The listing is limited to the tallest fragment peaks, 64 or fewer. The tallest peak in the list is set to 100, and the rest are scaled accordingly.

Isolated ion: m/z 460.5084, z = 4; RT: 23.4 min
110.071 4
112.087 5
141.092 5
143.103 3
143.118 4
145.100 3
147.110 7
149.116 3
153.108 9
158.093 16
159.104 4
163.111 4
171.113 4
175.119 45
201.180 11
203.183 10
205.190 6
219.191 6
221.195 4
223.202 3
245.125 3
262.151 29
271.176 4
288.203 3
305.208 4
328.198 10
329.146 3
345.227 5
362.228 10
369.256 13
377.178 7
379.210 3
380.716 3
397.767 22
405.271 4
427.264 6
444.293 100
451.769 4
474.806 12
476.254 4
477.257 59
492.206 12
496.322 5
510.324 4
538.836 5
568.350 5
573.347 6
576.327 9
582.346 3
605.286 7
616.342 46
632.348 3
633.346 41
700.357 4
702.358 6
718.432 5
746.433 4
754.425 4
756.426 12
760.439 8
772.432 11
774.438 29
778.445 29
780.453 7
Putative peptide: [iTRAQ8plex]-K[iTRAQ8plex]GPGAGSALDDSR
Confidence: confident, 99%
Error: -3.4 ppm
Explained intensity: 26%
Bond coverage: 11 of 12
Neutral mass: 1838.004 Da
Peak assignments:
* 112.087 = imm R-NH3
* 158.093 = y1-NH3
* 175.119 = y1
* 245.125 = y2-NH3
* 262.151 = y2
* 369.256 = b1(2+)
* 377.178 = y3
* 397.767 = b2(2+)
* 474.806 = b4(2+)
* 492.206 = y4
* 510.324 = b5(2+)
* 538.836 = b6(2+)
* 573.347 = b7-H2O(2+)
* 582.346 = b7(2+)
* 605.286 = y5

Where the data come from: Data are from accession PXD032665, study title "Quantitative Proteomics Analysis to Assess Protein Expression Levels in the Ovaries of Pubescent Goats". Organism: Capra hircus. Sample details: strain: Anhui white goat; material: ovary; itraq mix: prepubertal and pubertal ovaries. Proteolysis: trypsin. Acquired on Q Exactive HF.